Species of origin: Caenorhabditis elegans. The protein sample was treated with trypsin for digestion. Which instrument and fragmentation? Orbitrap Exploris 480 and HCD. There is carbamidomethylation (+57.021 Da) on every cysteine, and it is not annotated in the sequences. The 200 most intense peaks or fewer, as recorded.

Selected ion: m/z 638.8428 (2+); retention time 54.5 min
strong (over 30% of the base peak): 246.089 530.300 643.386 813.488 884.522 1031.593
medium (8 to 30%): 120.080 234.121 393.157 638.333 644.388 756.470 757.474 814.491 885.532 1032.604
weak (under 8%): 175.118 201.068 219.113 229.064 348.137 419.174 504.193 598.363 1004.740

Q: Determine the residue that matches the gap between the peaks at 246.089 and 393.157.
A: The distance between the peaks is 147.068, which fits the residue mass of phenylalanine (F), 147.068.

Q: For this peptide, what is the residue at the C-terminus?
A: Arginine [R].

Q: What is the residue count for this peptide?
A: Length: 12 residues.

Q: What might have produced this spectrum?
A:
- MNFAGILGQGLR 0.99

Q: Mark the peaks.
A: 175.118: y1+; 530.300: y5+; 643.386: y6+; 756.470: y7+; 813.488: y8+; 884.522: y9+; 1031.593: y10+; 246.089: b2+; 393.157: b3+; 229.064: b2-NH3+; 504.193: b5-NH3+; 219.113: internal FA; 120.080: Imm-F; 644.388: y6+ isotope; 757.474: y7+ isotope; 814.491: y8+ isotope; 885.532: y9+ isotope; 1032.604: y10+ isotope

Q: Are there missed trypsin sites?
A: None were missed.

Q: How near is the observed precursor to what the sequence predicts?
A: Theoretical m/z = 638.8452, thus error = -3.7 ppm.

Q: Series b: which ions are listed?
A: b2 and b3.